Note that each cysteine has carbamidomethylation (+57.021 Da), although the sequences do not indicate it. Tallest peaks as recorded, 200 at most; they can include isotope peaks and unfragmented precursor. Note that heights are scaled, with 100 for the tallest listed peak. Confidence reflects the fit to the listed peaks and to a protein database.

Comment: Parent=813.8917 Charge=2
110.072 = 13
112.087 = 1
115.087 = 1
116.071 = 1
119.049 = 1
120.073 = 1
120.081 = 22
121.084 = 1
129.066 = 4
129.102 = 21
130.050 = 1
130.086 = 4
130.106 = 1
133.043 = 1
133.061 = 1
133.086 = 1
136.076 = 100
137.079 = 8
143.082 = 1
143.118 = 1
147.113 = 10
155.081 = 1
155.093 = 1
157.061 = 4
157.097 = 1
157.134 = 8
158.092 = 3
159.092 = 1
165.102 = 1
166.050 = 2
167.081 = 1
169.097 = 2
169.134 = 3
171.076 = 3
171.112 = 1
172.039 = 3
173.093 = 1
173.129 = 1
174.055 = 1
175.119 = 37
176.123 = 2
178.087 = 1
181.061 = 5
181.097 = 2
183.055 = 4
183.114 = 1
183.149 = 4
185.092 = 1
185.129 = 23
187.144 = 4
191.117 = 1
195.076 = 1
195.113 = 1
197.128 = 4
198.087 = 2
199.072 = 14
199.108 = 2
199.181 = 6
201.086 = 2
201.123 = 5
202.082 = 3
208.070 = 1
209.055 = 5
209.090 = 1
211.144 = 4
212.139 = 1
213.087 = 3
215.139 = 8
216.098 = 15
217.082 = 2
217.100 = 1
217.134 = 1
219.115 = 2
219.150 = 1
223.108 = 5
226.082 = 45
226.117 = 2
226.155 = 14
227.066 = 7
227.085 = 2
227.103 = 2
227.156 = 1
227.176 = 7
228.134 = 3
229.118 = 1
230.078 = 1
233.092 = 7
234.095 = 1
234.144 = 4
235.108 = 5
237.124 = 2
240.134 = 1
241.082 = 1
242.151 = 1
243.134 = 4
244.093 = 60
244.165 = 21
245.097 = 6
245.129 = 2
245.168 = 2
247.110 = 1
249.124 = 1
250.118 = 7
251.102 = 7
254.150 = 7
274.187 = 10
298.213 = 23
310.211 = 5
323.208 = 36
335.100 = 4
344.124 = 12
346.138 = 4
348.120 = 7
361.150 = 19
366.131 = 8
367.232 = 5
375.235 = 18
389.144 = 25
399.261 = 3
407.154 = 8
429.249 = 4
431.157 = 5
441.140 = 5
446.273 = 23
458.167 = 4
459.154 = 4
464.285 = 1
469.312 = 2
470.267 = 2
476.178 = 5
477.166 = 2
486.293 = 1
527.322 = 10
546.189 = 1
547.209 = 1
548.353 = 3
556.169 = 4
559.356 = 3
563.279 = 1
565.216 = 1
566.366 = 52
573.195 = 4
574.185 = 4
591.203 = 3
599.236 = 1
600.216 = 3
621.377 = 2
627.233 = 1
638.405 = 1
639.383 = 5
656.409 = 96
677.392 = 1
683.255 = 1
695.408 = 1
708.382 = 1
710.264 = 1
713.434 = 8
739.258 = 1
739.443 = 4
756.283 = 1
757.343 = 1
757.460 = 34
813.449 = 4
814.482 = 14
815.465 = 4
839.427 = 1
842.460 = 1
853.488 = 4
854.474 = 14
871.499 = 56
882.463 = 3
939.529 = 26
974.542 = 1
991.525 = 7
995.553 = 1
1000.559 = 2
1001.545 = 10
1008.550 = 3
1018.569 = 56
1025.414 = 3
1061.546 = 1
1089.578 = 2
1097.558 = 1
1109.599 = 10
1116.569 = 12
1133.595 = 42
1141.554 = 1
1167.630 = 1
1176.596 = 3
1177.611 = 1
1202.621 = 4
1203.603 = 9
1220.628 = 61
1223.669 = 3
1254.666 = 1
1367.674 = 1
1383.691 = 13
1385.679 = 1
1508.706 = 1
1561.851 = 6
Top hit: ENYSDFNTPIATVR, high, 99%
Modifications: none | Precursor mass error: +0.2 ppm | Cleavages seen: 12 of 13 | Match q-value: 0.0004 | Neutral mass: 1625.769 Da
Labelled peaks: 175.12 is y1, 274.19 is y2, 375.24 is y3, 446.27 is y4, 559.36 is y5, 656.41 is y6, 757.46 is y7, 871.50 is y8, 1018.57 is y9, 1133.60 is y10, 1220.63 is y11, 1383.69 is y12, 244.09 is b2, 407.15 is b3, 756.28 is b6, 158.09 is y1-NH3, 429.25 is y4-NH3, 638.41 is y6-H2O, 639.38 is y6-NH3, 739.44 is y7-H2O, 853.49 is y8-H2O, 854.47 is y8-NH3, 1000.56 is y9-H2O, 1001.55 is y9-NH3, 1116.57 is y10-NH3, 1202.62 is y11-H2O, 1203.60 is y11-NH3, 226.08 is b2-H2O, 227.07 is b2-NH3, 389.14 is b3-H2O, 476.18 is b4-H2O, 477.17 is b4-NH3, 591.20 is b5-H2O, 739.26 is b6-NH3, 216.10 is a2, 155.08 is int AT-H2O, 157.13 is int IA-CO, 171.11 is int TP-CO, 173.09 is int AT, 173.13 is int TV-CO, 181.10 is int TP-H2O, 183.11 is int TV-H2O, 183.15 is int PI-CO, 185.13 is int IA, 199.11 is int TP, 201.12 is int TV, 211.14 is int PI, 223.11 is int YS-CO, 233.09 is int YS-H2O, 251.10 is int YS, 348.12 is int YSD-H2O, 366.13 is int YSD, 112.09 is Imm-R-NH3, 120.08 is Imm-F, 136.08 is Imm-Y, 121.08 is Imm-F+i, 137.08 is Imm-Y+i, 176.12 is y1+i, 217.10 is a2+i, 234.10 is int YS-H2O+i, 245.10 is b2+i

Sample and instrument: Species in the dataset: Spodoptera frugiperda and Trichoplusia ni. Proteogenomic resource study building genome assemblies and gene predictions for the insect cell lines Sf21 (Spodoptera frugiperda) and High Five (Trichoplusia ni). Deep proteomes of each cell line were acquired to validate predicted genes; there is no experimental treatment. Recorded for this sample: strain: Sf21; material: cells; extract: tryptic peptides, high pH reversed-phase prefractionated; method: MaxQuant Andromeda peak list, HCD FTMS. The proteins were cleaved with trypsin. Note that fragments of known charge are reported as if singly charged.